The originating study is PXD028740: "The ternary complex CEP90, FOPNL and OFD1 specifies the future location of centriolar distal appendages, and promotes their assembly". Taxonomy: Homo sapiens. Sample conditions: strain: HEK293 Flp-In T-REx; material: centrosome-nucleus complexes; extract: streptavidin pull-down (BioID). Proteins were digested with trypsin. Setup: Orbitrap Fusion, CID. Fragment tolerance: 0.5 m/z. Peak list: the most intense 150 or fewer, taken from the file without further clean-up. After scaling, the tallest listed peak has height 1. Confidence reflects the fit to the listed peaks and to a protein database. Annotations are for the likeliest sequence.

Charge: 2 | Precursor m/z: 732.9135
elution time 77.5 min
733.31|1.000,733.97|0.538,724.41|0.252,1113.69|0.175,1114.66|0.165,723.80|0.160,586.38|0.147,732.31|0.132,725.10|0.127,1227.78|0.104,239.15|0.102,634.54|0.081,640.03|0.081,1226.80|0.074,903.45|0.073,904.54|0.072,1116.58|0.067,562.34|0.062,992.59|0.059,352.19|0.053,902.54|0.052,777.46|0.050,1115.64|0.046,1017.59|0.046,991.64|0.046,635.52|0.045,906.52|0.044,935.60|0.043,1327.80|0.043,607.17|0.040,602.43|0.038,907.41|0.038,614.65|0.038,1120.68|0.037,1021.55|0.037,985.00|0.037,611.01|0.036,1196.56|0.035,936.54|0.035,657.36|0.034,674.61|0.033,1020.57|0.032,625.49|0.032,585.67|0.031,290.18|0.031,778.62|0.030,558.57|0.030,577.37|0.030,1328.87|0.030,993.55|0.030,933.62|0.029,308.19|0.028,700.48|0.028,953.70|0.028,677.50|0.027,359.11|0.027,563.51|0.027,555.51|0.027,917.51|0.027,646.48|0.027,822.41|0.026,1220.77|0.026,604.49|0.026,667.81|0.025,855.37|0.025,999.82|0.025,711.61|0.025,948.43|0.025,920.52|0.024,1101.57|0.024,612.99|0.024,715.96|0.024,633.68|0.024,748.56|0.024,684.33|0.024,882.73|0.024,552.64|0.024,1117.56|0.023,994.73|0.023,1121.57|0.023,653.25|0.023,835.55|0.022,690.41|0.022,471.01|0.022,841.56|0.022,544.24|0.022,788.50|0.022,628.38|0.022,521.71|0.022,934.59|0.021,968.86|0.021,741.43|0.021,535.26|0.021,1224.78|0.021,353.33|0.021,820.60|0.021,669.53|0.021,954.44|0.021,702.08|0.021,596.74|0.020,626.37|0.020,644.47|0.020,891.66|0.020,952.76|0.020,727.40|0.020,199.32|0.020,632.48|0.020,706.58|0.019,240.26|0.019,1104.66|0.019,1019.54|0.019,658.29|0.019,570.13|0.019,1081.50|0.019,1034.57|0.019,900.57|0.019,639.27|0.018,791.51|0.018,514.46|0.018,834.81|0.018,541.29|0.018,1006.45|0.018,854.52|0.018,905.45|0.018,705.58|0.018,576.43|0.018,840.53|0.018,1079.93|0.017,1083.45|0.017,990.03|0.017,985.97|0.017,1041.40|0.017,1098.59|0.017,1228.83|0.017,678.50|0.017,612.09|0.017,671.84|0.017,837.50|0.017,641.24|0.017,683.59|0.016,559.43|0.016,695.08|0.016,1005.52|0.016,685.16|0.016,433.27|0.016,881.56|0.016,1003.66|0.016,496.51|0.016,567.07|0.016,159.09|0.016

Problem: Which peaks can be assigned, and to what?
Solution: y6 at 677.50 | y8 at 903.45 | y10 at 1113.69 | y11 at 1226.80 | y12 at 1327.80 | b2 at 239.15 | b3 at 352.19 | b5 at 562.34 | b7 at 788.50 | b9 at 992.59 | b10 at 1120.68 | y5-H2O at 602.43 | parent-H2O^2 at 723.80 | b5 isotope at 563.51 | b9 isotope at 993.55 | b10 isotope at 1121.57 | y12 isotope at 1328.87

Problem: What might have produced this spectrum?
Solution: {"HTLPLPEGFQVVK": "99%"}

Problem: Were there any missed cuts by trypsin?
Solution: It has none.

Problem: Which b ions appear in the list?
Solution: b2, b3, b5, b7, b9 and b10.